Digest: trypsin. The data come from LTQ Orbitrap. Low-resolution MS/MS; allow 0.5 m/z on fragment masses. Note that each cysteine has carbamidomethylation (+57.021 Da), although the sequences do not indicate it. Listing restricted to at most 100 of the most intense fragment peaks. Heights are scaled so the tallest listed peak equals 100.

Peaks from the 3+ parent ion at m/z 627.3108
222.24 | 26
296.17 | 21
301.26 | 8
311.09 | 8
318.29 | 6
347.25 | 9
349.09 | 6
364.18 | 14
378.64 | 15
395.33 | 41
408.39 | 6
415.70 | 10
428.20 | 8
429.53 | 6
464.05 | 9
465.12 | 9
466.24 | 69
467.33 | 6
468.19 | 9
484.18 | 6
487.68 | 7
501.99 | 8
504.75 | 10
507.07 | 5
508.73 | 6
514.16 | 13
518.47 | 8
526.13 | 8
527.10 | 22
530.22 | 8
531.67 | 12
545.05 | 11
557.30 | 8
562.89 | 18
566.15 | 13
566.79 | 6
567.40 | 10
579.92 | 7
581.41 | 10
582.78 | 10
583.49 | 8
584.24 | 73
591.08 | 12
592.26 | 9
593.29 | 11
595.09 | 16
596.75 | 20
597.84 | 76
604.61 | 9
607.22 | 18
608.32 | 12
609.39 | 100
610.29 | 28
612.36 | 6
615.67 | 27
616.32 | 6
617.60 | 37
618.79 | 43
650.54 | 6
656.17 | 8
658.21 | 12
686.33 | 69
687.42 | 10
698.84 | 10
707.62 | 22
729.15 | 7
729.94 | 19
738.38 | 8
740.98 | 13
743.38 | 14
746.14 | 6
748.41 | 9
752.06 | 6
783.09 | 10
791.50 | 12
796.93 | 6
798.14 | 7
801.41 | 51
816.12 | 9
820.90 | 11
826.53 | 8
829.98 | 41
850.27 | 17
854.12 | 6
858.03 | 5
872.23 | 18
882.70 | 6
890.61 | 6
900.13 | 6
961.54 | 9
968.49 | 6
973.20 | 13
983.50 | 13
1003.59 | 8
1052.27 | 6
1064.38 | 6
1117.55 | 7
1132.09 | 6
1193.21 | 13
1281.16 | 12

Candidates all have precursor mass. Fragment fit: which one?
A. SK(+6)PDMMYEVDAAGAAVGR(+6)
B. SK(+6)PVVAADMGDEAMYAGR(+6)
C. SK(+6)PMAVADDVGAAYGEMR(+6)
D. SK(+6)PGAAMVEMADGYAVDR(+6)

Best fit: D
Match counts for b and y ions: 8 for A, 3 for B, 6 for C and 20 for D.

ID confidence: almost certain
Ions assigned: 222.24: b2; 296.17: y2; 301.26: b3-H2O; 395.33: y3; 466.24: y4; 467.33: y4 isotope; 504.75: b10++; 566.79: y10++; 597.84: b12++; 612.36: y5-NH3; 616.32: y11++; 686.33: y6; 687.42: y6 isotope; 698.84: b14-H2O++; 743.38: b15++; 748.41: b8; 801.41: y7; 820.90: y16-H2O++; 829.98: y16++; 850.27: b17++; 1003.59: y9